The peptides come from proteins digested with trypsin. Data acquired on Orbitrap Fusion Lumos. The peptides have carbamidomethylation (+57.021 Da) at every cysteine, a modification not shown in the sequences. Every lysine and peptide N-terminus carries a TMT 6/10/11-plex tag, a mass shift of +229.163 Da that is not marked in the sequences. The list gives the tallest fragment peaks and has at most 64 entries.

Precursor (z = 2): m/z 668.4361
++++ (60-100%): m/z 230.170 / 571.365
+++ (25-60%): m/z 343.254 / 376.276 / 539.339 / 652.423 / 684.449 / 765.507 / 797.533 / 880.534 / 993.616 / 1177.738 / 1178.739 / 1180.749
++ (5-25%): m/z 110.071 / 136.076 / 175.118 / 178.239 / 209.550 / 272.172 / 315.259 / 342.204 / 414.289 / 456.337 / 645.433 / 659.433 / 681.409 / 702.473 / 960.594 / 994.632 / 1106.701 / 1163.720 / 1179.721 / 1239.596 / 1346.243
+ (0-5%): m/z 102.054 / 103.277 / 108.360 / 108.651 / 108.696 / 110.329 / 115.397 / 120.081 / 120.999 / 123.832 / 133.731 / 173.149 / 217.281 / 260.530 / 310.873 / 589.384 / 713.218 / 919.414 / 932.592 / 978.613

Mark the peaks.
376.276 [y1], 539.339 [y2], 652.423 [y3], 765.507 [y4], 880.534 [y5], 993.616 [y6], 343.254 [b1], 456.337 [b2], 571.365 [b3], 684.449 [b4], 797.533 [b5], 960.594 [b6], 315.259 [a1], 659.433 [precursor-18^2], 342.204 [internal LDL], 136.076 [imm. Y], 230.170 [tag ion]

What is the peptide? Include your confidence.
1. LLDLLYK - firm, 99%